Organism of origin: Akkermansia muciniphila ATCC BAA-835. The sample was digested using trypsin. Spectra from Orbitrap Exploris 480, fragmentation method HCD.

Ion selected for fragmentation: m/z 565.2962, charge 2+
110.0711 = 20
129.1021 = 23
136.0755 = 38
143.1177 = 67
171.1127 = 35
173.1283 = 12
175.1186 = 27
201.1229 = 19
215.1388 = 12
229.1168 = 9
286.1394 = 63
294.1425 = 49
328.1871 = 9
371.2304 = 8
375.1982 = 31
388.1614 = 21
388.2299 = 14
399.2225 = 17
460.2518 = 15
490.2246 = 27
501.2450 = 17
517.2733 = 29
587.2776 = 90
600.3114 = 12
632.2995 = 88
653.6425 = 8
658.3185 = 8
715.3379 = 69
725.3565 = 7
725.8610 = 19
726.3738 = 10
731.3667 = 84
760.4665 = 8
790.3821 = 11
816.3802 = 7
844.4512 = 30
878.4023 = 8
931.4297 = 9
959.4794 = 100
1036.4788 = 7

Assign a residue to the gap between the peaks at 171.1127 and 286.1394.
The separation is 115.0267, consistent with aspartate (D) at residue mass 115.0269.

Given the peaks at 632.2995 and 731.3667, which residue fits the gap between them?
The step is 99.0672; valine (V) has residue mass 99.0684 and matches it.

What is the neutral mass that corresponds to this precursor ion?
It is 1128.578 Da, since (m/z − 1.00728) × 2 gives that value.

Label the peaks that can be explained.
y1 +R at 175.1186; y4 +AAA at 388.2299; y5 +E at 517.2733; y6 +D at 632.2995; y7 +V at 731.3667; y8 +L at 844.4512; y9 +D at 959.4794; b2 +AV at 171.1127; b3 +D at 286.1394; b4 +L at 399.2225; a2 at 143.1177; a4 at 371.2304; int. DL-CO at 201.1229; int. DL at 229.1168; int. VDL at 328.1871

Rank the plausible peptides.
AVDLVDEAAAR, secure
Further peaks fit a co-eluting peptide: SYHLVDYTGAPDAER, charge 3, m/z 565.27; its peaks: y3 at 375.1982; b3 at 388.1614; y4 at 490.2246; b4 at 501.2450; y5 at 587.2776; b5 at 600.3114; y6 at 658.3185; b6 at 715.3379; y8 at 816.3802; b7 at 878.4023; b9 at 1036.4788